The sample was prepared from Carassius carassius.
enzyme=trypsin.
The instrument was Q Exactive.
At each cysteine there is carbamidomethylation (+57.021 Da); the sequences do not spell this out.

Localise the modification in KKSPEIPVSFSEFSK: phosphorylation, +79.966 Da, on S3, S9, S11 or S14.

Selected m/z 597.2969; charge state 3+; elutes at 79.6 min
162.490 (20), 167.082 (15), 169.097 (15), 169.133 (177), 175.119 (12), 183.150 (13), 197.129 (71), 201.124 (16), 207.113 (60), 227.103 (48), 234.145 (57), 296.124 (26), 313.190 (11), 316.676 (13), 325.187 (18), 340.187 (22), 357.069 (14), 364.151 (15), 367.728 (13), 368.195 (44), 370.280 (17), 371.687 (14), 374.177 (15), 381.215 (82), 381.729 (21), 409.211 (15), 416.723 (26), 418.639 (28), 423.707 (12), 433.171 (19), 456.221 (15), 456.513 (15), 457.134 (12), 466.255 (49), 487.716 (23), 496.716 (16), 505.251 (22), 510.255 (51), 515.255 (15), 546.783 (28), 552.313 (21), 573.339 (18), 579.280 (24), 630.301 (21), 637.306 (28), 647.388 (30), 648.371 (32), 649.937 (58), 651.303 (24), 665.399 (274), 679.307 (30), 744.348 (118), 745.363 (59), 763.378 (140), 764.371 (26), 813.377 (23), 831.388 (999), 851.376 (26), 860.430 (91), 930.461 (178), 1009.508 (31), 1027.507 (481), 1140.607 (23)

Ion evidence (b6 at 763.378, y8 at 930.461 and y9 at 1027.507) fits S3, not S9. The evidence from b6 at 763.378, y8 at 930.461 and y9 at 1027.507 fits S3 and not S11. Checked against b6 at 763.378, y8 at 930.461 and y9 at 1027.507: S3 fits, no fit for S14. The site is S3: KKS(ph)PEIPVSFSEFSK.

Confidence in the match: secure, 99%
Identified fragments: 169.133 [internal PV-28], 197.129 [internal PV], 227.103 [internal PE], 234.145 [y2], 340.187 [internal PEI], 364.151 [internal FSE], 381.215 [y3], 381.729 [b7-98^2], 505.251 [y9-18^2], 510.255 [y4], 515.255 [b9-17^2], 552.313 [b5-98], 579.280 [y5-18], 665.399 [b6-98], 744.348 [y6], 745.363 [b6-18], 763.378 [b6], 813.377 [y7-18], 831.388 [y7], 860.430 [b7], 930.461 [y8], 1009.508 [y9-18], 1027.507 [y9], 1140.607 [y10]